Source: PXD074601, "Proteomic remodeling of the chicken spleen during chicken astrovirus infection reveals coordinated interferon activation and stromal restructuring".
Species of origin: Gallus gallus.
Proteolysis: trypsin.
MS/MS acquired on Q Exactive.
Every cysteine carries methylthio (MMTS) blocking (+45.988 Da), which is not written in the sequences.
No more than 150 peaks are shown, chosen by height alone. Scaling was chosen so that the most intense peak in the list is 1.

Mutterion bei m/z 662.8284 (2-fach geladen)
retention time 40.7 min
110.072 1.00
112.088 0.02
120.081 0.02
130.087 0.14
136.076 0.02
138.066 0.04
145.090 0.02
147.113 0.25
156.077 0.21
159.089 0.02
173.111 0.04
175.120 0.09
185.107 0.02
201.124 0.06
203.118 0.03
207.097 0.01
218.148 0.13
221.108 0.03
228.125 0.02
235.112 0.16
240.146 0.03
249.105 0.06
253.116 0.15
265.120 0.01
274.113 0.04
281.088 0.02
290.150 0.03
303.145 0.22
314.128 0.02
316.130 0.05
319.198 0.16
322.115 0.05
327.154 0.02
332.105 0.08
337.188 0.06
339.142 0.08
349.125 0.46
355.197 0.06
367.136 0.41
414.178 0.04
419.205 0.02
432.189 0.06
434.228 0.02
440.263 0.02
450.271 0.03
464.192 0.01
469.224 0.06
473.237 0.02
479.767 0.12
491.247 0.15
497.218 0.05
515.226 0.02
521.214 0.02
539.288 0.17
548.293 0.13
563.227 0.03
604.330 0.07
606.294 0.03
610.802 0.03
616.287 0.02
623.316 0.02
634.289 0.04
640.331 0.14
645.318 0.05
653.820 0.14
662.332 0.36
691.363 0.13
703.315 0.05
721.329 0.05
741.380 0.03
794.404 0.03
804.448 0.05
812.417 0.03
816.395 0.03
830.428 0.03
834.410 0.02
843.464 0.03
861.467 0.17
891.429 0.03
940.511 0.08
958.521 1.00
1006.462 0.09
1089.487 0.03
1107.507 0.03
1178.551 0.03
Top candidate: NDHPGLSIGDTAK [99%]
Modifications: none | Formula: C55H89N17O21 | Precursor error: +0.3 ppm | Share of listed intensity explained: 67% | Cleavages seen: 11 of 12 | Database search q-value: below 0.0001 | Species: Gallus gallus | Order not shown by the fragments: N1-D2
Annotated peaks: y1 = 147.113, y2 = 218.148, y3 = 319.198, y4 = 434.228, y5 = 491.247, y6 = 604.330, y7 = 691.363, y8 = 804.448, y9 = 861.467, y10 = 958.521, y10++ = 479.767, y11++ = 548.293, b3 = 367.136, b4 = 464.192, b5 = 521.214, b6 = 634.289, b7 = 721.329, b8 = 834.410, b9 = 891.429, b10 = 1006.462, b11 = 1107.507, b12 = 1178.551, y1-NH3 = 130.087, y2-NH3 = 201.124, y5-H2O = 473.237, y9-H2O = 843.464, y10-H2O = 940.511, y11-H2O++ = 539.288, b3-H2O = 349.125, b6-H2O = 616.287, b7-H2O = 703.315, b8-H2O = 816.395, b11-H2O = 1089.487, a3 = 339.142, prec-H2O++ = 653.820, internal PGLS = 355.197, imm(H) = 110.072